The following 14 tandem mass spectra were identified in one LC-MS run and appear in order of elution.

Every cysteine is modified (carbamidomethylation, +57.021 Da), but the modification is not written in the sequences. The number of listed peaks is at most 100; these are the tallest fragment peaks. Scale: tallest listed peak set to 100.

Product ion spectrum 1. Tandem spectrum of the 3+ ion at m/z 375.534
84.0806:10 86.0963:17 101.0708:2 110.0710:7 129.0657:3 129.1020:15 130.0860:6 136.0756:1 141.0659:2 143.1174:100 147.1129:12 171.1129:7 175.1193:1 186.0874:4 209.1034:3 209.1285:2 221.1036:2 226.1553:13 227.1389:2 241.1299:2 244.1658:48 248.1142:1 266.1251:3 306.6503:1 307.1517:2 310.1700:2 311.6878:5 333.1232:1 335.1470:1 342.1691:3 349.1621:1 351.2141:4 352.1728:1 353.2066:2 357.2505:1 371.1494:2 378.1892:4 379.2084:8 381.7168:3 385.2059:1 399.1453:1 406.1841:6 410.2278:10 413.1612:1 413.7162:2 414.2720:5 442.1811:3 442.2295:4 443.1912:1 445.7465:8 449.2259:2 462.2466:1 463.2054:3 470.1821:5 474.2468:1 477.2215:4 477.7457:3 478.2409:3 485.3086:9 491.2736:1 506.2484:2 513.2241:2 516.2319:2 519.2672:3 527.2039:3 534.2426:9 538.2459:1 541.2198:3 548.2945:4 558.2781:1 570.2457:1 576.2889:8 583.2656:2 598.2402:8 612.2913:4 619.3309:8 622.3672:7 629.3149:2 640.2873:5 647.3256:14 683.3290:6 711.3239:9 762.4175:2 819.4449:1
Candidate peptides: {"GIAGGM(ox)HAGLPK": "99%"}
PTMs: oxidation on M6
Share of listed intensity explained: 77%
Assigned peaks: y1 147.11, y2 244.17, y3 357.25, y4 414.27, y5 485.31, y6 622.37, y6²⁺ 311.69, y7²⁺ 385.21, y8²⁺ 413.72, y9²⁺ 442.23, y10²⁺ 477.75, b2 171.11, b7 640.29, b8 711.32, y1-H2O 129.10, y1-NH3 130.09, y2-H2O 226.16, y2-NH3 227.14, y7-CH4SO²⁺ 353.21, y8-CH4SO²⁺ 381.72, y9-CH4SO 819.44, y9-CH4SO²⁺ 410.23, y10-CH4SO²⁺ 445.75, b7-CH4SO 576.29, b8-CH4SO 647.33, a2 143.12, a7 612.29, a8 683.33, internal-AG-CO 101.07, internal-AG 129.07, internal-AGG 186.09, internal-HA 209.10, internal-HAG 266.13, internal-AGGM(ox) 333.12, internal-HAGL 379.21, internal-GGM(ox)H 399.15, internal-GM(ox)HA 413.16, immonium K-NH3 84.08, immonium L/I 86.10, immonium H 110.07

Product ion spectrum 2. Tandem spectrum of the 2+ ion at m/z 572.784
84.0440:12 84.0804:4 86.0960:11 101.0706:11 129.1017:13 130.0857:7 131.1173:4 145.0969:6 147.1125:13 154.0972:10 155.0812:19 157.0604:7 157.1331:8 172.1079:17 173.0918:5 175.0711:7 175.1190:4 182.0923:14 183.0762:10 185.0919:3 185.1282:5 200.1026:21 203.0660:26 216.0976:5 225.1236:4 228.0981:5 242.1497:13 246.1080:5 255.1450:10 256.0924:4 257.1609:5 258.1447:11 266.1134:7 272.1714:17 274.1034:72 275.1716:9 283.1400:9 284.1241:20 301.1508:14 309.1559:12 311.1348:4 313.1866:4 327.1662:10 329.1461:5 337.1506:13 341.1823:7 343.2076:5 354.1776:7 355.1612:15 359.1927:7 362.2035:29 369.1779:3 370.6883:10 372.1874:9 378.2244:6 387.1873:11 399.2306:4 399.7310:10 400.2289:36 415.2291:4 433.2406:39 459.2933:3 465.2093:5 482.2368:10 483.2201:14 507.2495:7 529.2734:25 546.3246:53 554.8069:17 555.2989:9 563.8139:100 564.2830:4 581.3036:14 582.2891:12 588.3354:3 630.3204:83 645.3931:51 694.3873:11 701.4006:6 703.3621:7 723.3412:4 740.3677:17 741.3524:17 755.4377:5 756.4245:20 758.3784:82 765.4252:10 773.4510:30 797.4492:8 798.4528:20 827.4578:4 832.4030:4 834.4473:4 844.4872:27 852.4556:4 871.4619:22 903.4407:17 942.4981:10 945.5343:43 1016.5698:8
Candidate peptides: {"SDALQTEGAPR": "99%"}
PTMs: none
Share of listed intensity explained: 35%
Assigned peaks: y1 175.12, y2 272.17, y3 343.21, y4 400.23, y5 529.27, y6 630.32, y7 758.38, y8 871.46, y9 942.50, b2 203.07, b3 274.10, b4 387.19, y2-NH3 255.15, y7-H2O 740.37, y7-NH3 741.35, y7-H2O²⁺ 370.69, b3-H2O 256.09, b4-H2O 369.18, a2 175.07, a3 246.11, a4 359.19, internal-ALQ 313.19, internal-EGAP 355.16, immonium E-H2O 84.04, immonium L/I 86.10, immonium Q 101.07
Further peaks fit a co-eluting peptide: QATAQVLASQK/2 at m/z 572.82, with y1 147.11, b2 200.10, y2 275.17, b3 301.15, y3 362.20, b4 372.19, y4 433.24, y5 546.32, y6 645.39, y7 773.45, y8 844.49, y9 945.53, y10 1016.57

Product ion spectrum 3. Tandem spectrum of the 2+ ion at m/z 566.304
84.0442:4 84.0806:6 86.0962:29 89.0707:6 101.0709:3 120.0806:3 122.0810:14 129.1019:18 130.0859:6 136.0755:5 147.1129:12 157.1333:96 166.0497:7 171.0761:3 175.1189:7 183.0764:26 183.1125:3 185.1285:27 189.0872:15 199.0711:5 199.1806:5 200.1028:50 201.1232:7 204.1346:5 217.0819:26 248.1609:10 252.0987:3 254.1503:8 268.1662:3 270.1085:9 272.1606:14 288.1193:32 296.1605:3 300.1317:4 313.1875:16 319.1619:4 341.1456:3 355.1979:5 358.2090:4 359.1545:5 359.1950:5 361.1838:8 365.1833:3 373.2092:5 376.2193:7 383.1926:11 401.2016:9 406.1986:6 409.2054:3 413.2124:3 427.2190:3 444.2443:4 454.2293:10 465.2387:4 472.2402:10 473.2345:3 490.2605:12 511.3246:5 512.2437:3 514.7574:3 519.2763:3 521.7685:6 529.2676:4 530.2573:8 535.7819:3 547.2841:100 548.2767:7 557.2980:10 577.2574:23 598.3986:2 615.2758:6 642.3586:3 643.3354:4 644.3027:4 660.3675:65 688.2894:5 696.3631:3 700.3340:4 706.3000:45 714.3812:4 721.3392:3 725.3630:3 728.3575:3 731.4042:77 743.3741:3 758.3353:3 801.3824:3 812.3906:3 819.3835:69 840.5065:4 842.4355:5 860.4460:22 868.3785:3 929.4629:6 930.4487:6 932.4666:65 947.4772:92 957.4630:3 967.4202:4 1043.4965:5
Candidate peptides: {"ALSEAIGNQTK": "99%"}
PTMs: none
Share of listed intensity explained: 63%
Assigned peaks: y1 147.11, y2 248.16, y3 376.22, y4 490.26, y5 547.28, y6 660.37, y7 731.40, y8 860.45, y9 947.48, b2 185.13, b3 272.16, b4 401.20, b5 472.24, y1-H2O 129.10, y1-NH3 130.09, y3-H2O 358.21, y3-NH3 359.20, y4-NH3 473.23, y5-H2O 529.27, y5-NH3 530.26, y6-H2O 642.36, y6-NH3 643.34, y7-NH3 714.38, y8-H2O 842.44, y9-H2O 929.46, y9-NH3 930.45, y9-H2O²⁺ 465.24, b3-H2O 254.15, b4-H2O 383.19, b5-H2O 454.23, a2 157.13, a4 373.21, a5 444.24, parent-H2O²⁺ 557.30, internal-LS-H2O 183.11, internal-SE-CO 189.09, internal-SE-H2O 199.07, internal-LS 201.12, internal-SE 217.08, internal-SEA-H2O 270.11, internal-SEA 288.12, internal-GNQ 300.13, internal-IGNQ 413.21, immonium E-H2O 84.04, immonium K-NH3 84.08, immonium L/I 86.10, immonium Q 101.07

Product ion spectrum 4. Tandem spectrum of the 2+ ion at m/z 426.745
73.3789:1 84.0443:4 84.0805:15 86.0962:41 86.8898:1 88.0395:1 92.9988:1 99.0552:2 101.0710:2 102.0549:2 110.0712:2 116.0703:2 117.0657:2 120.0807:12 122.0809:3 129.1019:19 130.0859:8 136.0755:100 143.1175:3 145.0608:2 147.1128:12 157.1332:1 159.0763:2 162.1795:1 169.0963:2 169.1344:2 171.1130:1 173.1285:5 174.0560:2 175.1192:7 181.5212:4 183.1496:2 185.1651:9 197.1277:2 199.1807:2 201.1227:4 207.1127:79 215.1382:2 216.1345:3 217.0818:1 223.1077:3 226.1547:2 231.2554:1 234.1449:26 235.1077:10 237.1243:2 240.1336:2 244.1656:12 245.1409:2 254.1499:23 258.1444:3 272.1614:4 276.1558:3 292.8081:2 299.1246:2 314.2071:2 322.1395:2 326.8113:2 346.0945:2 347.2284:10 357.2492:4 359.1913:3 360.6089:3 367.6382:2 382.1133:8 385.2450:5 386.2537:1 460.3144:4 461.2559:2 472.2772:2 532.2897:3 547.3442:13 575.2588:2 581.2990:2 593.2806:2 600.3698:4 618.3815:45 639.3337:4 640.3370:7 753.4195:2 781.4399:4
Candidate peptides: {"AYASLISK": "99%"}
PTMs: none
Share of listed intensity explained: 73%
Assigned peaks: y1 147.11, y2 234.14, y3 347.23, y4 460.31, y5 547.34, y6 618.38, y7 781.44, b2 235.11, y1-H2O 129.10, y1-NH3 130.09, y2-H2O 216.13, y6-H2O 600.37, a2 207.11, internal-AS 159.08, internal-SL-CO 173.13, internal-SL 201.12, internal-ASL-H2O 254.15, internal-ASL 272.16, internal-SLI 314.21, internal-YAS 322.14, internal-ASLI 385.25, immonium K-NH3 84.08, immonium L/I 86.10, immonium Y 136.08

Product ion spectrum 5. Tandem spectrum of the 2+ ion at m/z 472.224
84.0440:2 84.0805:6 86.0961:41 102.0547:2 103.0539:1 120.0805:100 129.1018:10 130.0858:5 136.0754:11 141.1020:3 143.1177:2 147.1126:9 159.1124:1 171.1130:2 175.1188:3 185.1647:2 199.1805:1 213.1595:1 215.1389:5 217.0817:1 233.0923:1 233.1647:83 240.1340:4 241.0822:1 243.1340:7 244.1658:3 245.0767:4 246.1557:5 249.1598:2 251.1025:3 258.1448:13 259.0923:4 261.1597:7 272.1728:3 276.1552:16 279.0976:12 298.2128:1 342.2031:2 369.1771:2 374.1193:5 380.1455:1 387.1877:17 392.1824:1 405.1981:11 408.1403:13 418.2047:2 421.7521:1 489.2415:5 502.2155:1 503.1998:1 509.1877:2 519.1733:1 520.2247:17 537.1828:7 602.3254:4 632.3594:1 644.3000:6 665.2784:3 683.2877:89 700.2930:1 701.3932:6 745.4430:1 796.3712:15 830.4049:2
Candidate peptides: {"FIYDEEK": "99%"}
PTMs: none
Share of listed intensity explained: 86%
Assigned peaks: y1 147.11, y2 276.16, y3 405.20, y4 520.22, y5 683.29, y6 796.37, b2 261.16, y1-H2O 129.10, y1-NH3 130.09, y2-H2O 258.14, y3-H2O 387.19, y4-H2O 502.22, y4-NH3 503.20, y5-H2O 665.28, a2 233.16, internal-DE-CO 217.08, internal-EE-H2O 241.08, internal-DE 245.08, internal-YD-CO 251.10, internal-EE 259.09, internal-YD 279.10, internal-DEE 374.12, internal-IYD 392.18, internal-YDE 408.14, internal-YDEE 537.18, immonium E-H2O 84.04, immonium K-NH3 84.08, immonium L/I 86.10, immonium E 102.05, immonium F 120.08, immonium Y 136.08

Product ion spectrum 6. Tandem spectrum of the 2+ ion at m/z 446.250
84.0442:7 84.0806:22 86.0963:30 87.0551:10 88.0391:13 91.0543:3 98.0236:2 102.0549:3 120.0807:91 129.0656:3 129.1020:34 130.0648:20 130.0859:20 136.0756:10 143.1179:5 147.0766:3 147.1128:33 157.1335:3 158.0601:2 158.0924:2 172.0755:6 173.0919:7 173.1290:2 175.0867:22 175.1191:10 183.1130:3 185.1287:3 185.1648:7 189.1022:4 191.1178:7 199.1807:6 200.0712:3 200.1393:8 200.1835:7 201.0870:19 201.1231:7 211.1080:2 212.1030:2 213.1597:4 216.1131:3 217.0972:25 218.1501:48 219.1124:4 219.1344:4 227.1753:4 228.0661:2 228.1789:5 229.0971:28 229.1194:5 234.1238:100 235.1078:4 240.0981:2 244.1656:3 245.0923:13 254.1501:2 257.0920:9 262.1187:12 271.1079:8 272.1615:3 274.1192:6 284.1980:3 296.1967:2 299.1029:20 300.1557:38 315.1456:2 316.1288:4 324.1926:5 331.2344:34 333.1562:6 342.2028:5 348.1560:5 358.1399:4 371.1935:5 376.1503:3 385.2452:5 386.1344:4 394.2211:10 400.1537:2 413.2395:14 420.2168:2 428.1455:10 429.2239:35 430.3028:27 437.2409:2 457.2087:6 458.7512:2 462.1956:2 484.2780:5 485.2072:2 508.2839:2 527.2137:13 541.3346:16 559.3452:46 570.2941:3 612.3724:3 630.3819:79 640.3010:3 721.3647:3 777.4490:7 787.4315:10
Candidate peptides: {"NFAEVIAK": "99%"}
PTMs: none
Share of listed intensity explained: 67%
Assigned peaks: y1 147.11, y2 218.15, y3 331.23, y4 430.30, y5 559.35, y6 630.38, y7 777.45, b2 262.12, b3 333.16, b4 462.20, y1-H2O 129.10, y1-NH3 130.09, y2-H2O 200.14, y2-NH3 201.12, y5-H2O 541.33, y6-H2O 612.37, b2-NH3 245.09, b3-H2O 315.15, b3-NH3 316.13, a1 87.06, a2 234.12, parent-H2O²⁺ 437.24, internal-IA-CO 157.13, internal-AE-CO 173.09, internal-IA 185.13, internal-VI-CO 185.16, internal-FA-CO 191.12, internal-AE 201.09, internal-EV-H2O 211.11, internal-VI 213.16, internal-FA 219.11, internal-EV 229.12, internal-VIA 284.20, internal-AEV 300.16, internal-EVI-H2O 324.19, internal-EVI 342.20, internal-FAE 348.16, internal-AEVI 413.24, immonium E-H2O 84.04, immonium K-NH3 84.08, immonium L/I 86.10, immonium E 102.05, immonium F 120.08

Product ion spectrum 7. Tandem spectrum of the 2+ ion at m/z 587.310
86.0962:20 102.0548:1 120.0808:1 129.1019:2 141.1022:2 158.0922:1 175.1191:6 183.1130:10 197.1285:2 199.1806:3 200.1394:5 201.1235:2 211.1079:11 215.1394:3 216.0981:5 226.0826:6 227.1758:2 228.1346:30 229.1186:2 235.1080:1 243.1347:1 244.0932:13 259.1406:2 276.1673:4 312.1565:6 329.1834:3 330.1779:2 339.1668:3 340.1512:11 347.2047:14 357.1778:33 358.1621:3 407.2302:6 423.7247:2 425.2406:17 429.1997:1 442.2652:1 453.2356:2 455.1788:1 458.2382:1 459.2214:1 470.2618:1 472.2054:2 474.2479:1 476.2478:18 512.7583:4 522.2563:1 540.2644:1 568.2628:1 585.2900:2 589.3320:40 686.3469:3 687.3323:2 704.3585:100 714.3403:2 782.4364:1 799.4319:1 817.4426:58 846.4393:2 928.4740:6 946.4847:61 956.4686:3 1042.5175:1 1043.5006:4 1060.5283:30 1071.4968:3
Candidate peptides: {"INEIDLEATR": "99%"}
PTMs: none
Share of listed intensity explained: 88%
Assigned peaks: y1 175.12, y2 276.17, y3 347.20, y4 476.25, y5 589.33, y6 704.36, y7 817.44, y8 946.48, y9 1060.53, b2 228.13, b3 357.18, b4 470.26, b5 585.29, y1-NH3 158.09, y2-NH3 259.14, y3-NH3 330.18, y4-H2O 458.24, y4-NH3 459.22, y6-H2O 686.35, y6-NH3 687.33, y7-H2O 799.43, y8-H2O 928.47, y9-H2O 1042.52, y9-NH3 1043.50, y9-NH3²⁺ 522.26, b2-NH3 211.11, b3-H2O 339.17, b3-NH3 340.15, b4-NH3 453.24, b5-NH3 568.26, a2 200.14, a3 329.18, a4 442.27, internal-ID-CO 201.12, internal-EI-CO 215.14, internal-NE-CO 216.10, internal-NE-H2O 226.08, internal-ID 229.12, internal-EI 243.13, internal-NE 244.09, internal-EID 358.16, internal-DLEA 429.20, internal-NEID 472.21, immonium L/I 86.10, immonium E 102.05

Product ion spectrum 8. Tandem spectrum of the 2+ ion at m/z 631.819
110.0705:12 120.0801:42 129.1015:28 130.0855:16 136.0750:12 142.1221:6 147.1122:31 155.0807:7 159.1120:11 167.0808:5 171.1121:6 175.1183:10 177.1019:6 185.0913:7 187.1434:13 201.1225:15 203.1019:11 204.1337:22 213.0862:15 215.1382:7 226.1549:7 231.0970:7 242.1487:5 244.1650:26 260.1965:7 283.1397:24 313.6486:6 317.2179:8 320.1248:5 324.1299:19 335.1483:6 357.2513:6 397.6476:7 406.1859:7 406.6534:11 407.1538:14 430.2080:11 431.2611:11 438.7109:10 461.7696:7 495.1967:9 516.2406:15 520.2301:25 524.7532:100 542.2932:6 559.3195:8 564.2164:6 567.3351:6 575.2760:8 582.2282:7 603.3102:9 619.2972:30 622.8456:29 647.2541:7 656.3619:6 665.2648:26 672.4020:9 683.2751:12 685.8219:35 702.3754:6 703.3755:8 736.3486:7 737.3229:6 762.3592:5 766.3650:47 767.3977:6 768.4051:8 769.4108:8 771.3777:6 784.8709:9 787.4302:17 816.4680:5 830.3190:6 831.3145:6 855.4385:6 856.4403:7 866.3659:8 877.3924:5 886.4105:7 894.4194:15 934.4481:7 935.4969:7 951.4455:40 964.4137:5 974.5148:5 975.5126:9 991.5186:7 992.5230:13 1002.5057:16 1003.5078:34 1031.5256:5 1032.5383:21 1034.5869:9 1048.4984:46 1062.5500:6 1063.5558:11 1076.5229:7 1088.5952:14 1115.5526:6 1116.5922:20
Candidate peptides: {"LTPGQFVNACR": "99%"}
PTMs: only the fixed ones
Share of listed intensity explained: 34%
Assigned peaks: y1 175.12, y2 335.15, y3 406.19, y4 520.23, y5 619.30, y6 766.37, y7 894.42, y8 951.45, y9 1048.50, y9²⁺ 524.75, y10²⁺ 575.28, b2 215.14, y7-NH3 877.39, y9-NH3²⁺ 516.24, a2 187.14, internal-PGQ 283.14, internal-PGQF 430.21, immonium F 120.08
Further peaks fit a co-eluting peptide: HGENGSTM(ox)AGFDIQNIGK/3 at m/z 631.29, with y1 147.11, y2 204.13, y3 317.22, b3 324.13, y4 431.26, b5 495.20, y5 559.32, b6 582.23, y6 672.40, b7 683.28, y7 787.43, y9 991.52, y10 1062.55

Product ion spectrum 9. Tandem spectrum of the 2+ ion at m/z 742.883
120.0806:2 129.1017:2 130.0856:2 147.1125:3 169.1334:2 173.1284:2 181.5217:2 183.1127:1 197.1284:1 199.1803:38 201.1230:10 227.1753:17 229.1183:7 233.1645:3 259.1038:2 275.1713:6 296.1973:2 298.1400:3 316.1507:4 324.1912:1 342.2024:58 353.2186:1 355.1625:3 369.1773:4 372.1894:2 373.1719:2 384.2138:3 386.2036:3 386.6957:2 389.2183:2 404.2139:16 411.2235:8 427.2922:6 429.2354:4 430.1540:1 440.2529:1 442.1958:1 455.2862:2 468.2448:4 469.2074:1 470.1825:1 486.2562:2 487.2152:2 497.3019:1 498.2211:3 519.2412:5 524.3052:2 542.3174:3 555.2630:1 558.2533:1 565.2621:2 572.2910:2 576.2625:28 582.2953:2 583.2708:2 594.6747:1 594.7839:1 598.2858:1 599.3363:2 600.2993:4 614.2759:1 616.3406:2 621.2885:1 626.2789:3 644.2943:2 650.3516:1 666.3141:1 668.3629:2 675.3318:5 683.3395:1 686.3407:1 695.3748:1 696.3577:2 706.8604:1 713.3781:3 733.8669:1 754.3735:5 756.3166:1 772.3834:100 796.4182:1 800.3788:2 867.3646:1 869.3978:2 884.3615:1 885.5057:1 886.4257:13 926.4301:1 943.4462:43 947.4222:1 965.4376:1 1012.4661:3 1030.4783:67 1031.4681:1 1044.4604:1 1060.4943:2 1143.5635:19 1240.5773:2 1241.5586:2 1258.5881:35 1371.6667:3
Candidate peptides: {"ILDLSGNPVGDEGAK": "99%"}
PTMs: none
Share of listed intensity explained: 86%
Assigned peaks: y1 147.11, y3 275.17, y4 404.21, y5 519.24, y6 576.26, y7 675.33, y8 772.38, y8²⁺ 386.70, y9 886.43, y10 943.45, y11 1030.48, y12 1143.56, y12²⁺ 572.29, y13 1258.59, y14 1371.67, y14²⁺ 686.34, b2 227.18, b3 342.20, b4 455.29, b5 542.32, b6 599.34, b7 713.38, y1-H2O 129.10, y1-NH3 130.09, y2-NH3 201.12, y4-H2O 386.20, y6-H2O 558.25, y8-H2O 754.37, y9-NH3 869.40, y11-H2O 1012.47, y13-H2O 1240.58, y13-NH3 1241.56, y13-NH3²⁺ 621.29, b3-H2O 324.19, b5-H2O 524.31, b7-H2O 695.37, b7-NH3 696.36, a2 199.18, a4 427.29, internal-PV-CO 169.13, internal-PV 197.13, internal-LD 229.12, internal-SGN 259.10, internal-DLS-H2O 298.14, internal-DLS 316.15, internal-PVGD 369.18, internal-LSGN 372.19, internal-DLSG 373.17, internal-LDLS 429.24, internal-PVGDE 498.22

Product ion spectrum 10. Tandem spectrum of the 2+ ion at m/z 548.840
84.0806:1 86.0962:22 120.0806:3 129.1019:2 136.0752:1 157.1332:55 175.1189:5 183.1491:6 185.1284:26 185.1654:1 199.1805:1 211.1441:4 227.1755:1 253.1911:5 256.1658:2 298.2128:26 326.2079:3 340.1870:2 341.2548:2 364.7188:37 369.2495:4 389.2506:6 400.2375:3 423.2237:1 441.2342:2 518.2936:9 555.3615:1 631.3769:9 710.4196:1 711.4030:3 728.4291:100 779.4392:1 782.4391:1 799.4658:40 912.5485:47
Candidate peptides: {"AILAPLETIR": "99%"}
PTMs: none
Share of listed intensity explained: 95%
Assigned peaks: y1 175.12, y3 389.25, y4 518.29, y5 631.38, y6 728.43, y6²⁺ 364.72, y7 799.47, y7²⁺ 400.24, y8 912.55, b2 185.13, b3 298.21, b4 369.25, y6-H2O 710.42, y6-NH3 711.40, y7-NH3 782.44, a2 157.13, a4 341.25, internal-PL-CO 183.15, internal-IL-CO 199.18, internal-PL 211.14, internal-IL 227.18, internal-PLE 340.19, internal-PLET 441.23, immonium L/I 86.10

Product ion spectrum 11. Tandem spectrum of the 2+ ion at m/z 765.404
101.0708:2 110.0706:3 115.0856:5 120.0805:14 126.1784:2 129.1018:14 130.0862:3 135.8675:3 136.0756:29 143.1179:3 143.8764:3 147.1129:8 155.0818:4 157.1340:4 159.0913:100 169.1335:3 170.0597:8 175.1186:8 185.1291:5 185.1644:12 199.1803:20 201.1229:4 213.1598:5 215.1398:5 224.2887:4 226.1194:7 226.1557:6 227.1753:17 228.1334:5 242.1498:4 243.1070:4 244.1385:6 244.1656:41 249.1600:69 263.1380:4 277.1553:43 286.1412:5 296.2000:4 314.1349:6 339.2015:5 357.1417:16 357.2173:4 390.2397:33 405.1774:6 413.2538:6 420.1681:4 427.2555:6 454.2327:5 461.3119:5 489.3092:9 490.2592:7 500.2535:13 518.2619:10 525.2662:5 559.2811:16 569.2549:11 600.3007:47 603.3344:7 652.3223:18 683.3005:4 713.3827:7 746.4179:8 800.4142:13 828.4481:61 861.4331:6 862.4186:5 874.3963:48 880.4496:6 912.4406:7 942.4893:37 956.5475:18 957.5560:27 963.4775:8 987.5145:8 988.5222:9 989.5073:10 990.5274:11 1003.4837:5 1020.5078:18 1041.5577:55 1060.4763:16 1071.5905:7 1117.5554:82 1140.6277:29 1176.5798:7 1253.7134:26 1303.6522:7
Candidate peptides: {"LLWPGYSLPGSDPK": "99%"}
PTMs: none
Share of listed intensity explained: 38%
Assigned peaks: y1 147.11, y2 244.17, y6 600.30, y7 713.38, y8 800.41, y9 963.48, y10 1020.51, y11 1117.56, y11²⁺ 559.28, y12²⁺ 652.32, b2 227.18, b3 413.25, y1-H2O 129.10, y1-NH3 130.09, y2-H2O 226.16, y10-NH3 1003.48, a2 199.18, internal-PGSD 357.14, internal-PGYS 405.18, internal-PGYSL 518.26, immonium Y 136.08, immonium W 159.09

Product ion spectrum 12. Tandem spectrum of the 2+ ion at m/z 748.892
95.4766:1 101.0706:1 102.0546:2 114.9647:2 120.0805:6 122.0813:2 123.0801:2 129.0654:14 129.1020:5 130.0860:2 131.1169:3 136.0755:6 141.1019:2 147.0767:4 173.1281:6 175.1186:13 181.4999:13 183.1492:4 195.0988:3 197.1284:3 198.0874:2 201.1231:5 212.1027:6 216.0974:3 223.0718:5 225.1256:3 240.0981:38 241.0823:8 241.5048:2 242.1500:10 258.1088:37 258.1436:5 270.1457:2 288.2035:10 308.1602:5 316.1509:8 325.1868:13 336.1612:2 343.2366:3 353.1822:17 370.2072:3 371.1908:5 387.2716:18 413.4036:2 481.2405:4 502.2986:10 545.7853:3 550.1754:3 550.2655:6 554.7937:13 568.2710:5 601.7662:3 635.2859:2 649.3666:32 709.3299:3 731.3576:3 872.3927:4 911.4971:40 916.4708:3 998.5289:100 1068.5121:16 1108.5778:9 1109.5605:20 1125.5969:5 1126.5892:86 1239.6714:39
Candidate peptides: {"EQIQSYVFDVIR": "99%"}
PTMs: none
Share of listed intensity explained: 75%
Assigned peaks: y1 175.12, y2 288.20, y3 387.27, y4 502.30, y5 649.37, y7 911.50, y8 998.53, y9 1126.59, y10 1239.67, b2 258.11, b3 371.19, y9-H2O 1108.58, y9-NH3 1109.56, y9-H2O²⁺ 554.79, b2-H2O 240.10, b2-NH3 241.08, b3-H2O 353.18, b4-H2O 481.24, b5-H2O 568.27, a1 102.05, internal-QS-H2O 198.09, internal-QS 216.10, internal-QI 242.15, internal-QIQ 370.21, immonium Q 101.07, immonium F 120.08, immonium Y 136.08

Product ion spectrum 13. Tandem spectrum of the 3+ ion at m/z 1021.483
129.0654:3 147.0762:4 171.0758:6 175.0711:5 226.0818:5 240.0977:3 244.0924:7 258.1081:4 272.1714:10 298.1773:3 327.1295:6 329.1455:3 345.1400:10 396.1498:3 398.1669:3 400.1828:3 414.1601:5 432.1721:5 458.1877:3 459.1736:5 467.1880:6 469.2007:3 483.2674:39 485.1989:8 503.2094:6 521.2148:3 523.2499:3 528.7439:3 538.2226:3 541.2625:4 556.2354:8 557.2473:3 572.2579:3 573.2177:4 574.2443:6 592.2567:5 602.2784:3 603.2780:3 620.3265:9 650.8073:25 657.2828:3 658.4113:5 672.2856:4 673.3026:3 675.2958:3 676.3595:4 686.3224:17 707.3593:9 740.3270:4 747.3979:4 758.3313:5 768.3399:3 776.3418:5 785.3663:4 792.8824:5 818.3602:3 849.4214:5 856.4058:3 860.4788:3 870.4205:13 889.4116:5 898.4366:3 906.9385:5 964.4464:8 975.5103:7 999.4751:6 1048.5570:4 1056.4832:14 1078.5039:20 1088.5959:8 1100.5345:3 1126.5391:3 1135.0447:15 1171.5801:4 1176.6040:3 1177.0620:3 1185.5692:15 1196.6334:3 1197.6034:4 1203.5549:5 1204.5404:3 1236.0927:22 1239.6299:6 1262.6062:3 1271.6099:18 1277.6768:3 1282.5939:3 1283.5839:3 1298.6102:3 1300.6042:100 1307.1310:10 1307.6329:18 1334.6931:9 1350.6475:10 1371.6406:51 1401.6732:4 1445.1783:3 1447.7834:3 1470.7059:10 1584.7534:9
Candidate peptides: {"SSSTSAATTLLDDDLNVAPFGEYSHPNPR": "99%"}
PTMs: none
Share of listed intensity explained: 71%
Assigned peaks: y2 272.17, y4 483.27, y5 620.33, y6 707.36, y7 870.42, y9 1056.48, y9²⁺ 528.74, y10 1203.55, y10²⁺ 602.28, y11 1300.60, y11²⁺ 650.81, y12 1371.64, y12²⁺ 686.32, y13 1470.71, y14 1584.75, y14²⁺ 792.88, y15²⁺ 849.42, y16²⁺ 906.94, y17²⁺ 964.45, y19²⁺ 1078.50, y20²⁺ 1135.04, y21²⁺ 1185.57, y22²⁺ 1236.09, y23²⁺ 1271.61, y24²⁺ 1307.13, y25²⁺ 1350.65, b2 175.07, b6 521.21, b7 592.26, y11-H2O 1282.59, y11-NH3 1283.58, y20-NH3²⁺ 1126.54, y21-NH3²⁺ 1177.06, y23-H2O²⁺ 1262.61, y24-NH3²⁺ 1298.61, b3-H2O 244.09, b4-H2O 345.14, b5-H2O 432.17, b6-H2O 503.21, b7-H2O 574.24, b8-H2O 675.30, b9-H2O 776.34, a2 147.08, internal-DDLN 458.19, internal-LDDD 459.17, y24²⁺+i 1307.63

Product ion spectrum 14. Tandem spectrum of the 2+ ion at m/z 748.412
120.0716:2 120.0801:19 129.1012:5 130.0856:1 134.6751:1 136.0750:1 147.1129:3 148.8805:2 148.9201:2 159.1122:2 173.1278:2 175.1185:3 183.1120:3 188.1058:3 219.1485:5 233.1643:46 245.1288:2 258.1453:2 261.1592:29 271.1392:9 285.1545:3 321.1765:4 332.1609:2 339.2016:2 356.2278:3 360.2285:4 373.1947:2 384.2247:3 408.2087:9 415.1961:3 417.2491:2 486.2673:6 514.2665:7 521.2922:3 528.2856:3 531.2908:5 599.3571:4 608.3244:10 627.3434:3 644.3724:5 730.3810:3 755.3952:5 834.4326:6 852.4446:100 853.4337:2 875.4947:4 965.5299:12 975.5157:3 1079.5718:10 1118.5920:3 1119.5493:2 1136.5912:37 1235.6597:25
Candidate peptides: {"LFVGNLPFSLSSSK": "99%"}
PTMs: none
Share of listed intensity explained: 85%
Assigned peaks: y1 147.11, y3 321.18, y4 408.21, y5 521.29, y6 608.32, y7 755.40, y8 852.44, y9 965.53, y10 1079.57, y11 1136.59, y12 1235.66, b2 261.16, b3 360.23, b4 417.25, b5 531.29, b6 644.37, y1-H2O 129.10, y1-NH3 130.09, y8-H2O 834.43, y11-H2O 1118.59, b5-NH3 514.27, b6-NH3 627.34, a2 233.16, internal-PF 245.13, internal-VGN 271.14, internal-GNL 285.15, internal-PFS 332.16, internal-VGNL 384.22, immonium F 120.08

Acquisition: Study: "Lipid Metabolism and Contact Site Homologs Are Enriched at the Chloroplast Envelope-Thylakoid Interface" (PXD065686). Taxon: Lathyrus oleraceus. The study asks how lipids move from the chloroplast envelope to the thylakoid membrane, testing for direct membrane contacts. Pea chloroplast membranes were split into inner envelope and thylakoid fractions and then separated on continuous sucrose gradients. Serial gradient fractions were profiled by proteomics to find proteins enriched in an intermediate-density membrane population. Peptides were produced with trypsin as the protease. Acquisition instrument: Orbitrap Eclipse.